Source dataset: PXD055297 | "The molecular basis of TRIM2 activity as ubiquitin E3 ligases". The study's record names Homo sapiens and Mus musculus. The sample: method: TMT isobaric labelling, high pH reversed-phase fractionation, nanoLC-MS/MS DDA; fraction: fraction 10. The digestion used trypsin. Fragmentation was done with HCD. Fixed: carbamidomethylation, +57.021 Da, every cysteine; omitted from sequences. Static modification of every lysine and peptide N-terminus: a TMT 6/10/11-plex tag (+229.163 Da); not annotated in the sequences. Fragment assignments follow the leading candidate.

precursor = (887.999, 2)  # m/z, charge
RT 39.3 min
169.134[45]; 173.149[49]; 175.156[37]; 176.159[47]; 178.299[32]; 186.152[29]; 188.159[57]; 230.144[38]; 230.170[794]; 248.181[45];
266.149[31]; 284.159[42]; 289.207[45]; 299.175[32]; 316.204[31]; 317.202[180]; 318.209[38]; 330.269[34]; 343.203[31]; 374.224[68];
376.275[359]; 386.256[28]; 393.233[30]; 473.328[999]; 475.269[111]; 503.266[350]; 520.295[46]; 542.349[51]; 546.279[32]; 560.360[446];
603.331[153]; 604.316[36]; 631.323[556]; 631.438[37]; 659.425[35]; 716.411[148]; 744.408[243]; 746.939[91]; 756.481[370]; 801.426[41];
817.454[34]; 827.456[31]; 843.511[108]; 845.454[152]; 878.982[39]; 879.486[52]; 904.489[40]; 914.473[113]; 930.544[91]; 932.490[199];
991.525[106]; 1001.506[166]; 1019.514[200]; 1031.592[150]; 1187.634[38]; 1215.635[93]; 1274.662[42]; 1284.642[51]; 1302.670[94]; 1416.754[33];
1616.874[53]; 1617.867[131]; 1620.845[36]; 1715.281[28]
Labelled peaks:
m/z 376.28: y1 +K
m/z 473.33: y2 +P
m/z 560.36: y3 +S
m/z 659.43: y4 +V
m/z 756.48: y5 +P
m/z 843.51: y6 +S
m/z 930.54: y7 +S
m/z 1031.59: y8 +T
m/z 317.20: b1 +S
m/z 374.22: b2 +G
m/z 503.27: b3 +E
m/z 631.32: b4 +Q
m/z 744.41: b5 +I
m/z 845.45: b6 +T
m/z 932.49: b7 +S
m/z 1019.51: b8 +S
m/z 1215.64: b10 +PV
m/z 1302.67: b11 +S
m/z 542.35: y3-H2O
m/z 914.47: b7-H2O
m/z 1001.51: b8-H2O
m/z 289.21: a1
m/z 475.27: a3
m/z 603.33: a4
m/z 716.41: a5
m/z 904.49: a7
m/z 991.53: a8
m/z 879.49: precursor-NH3++
m/z 266.15: internal SPV-H2O
m/z 284.16: internal SPV
m/z 230.17: whole tag
Best candidate: SGEQITSSPVSPK (0.99)
Calculated monoisotopic mass: 1773.9878 Da; Matched intensity: 82%; Bonds covered: 12 of 12; Observed mass: 1773.983 Da; Residues whose order the peaks leave open: none